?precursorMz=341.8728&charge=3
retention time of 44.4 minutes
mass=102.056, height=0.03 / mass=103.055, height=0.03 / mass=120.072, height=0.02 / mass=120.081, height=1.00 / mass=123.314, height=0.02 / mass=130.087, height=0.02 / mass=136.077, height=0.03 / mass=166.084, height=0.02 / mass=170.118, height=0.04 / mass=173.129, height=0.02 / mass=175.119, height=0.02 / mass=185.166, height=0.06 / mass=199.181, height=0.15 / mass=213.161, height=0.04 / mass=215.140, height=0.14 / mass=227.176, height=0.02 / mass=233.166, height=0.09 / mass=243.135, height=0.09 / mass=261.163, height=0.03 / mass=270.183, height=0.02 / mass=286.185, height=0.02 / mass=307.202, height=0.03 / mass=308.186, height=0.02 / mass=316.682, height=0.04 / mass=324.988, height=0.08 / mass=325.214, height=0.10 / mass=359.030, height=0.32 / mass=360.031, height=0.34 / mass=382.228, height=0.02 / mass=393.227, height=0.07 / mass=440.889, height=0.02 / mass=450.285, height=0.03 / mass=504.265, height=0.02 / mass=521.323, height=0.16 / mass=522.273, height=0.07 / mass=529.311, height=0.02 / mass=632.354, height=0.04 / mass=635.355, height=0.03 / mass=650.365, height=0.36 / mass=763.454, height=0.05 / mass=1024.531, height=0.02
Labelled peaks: 450.285 y3 +FRK, 521.323 y4 +A, 650.365 y5 +E, 763.454 y6 +I, 382.228 y6(2+), 261.163 b2 +FL, 130.087 y1-17, 286.185 y2-17, 632.354 y5-18, 316.682 y5-18(2+), 233.166 a2, 199.181 internal LI-28, 215.140 internal IE-28, 227.176 internal LI, 243.135 internal IE, 102.056 immonium E, 120.081 immonium F
Call: FLIEAFRK - 99%
Modified residues: none
Chemical formula: C50H78N12O11
Intensity explained: 61%
Order not shown by the fragments: F1-L2, F6-K8

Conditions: This one is from Saccharomyces cerevisiae. The sample: material: mitochondria; genotype: wild type; method: Orbitrap Exploris 480, DDA positive mode. Protease used: trypsin. Fragmentation type: HCD.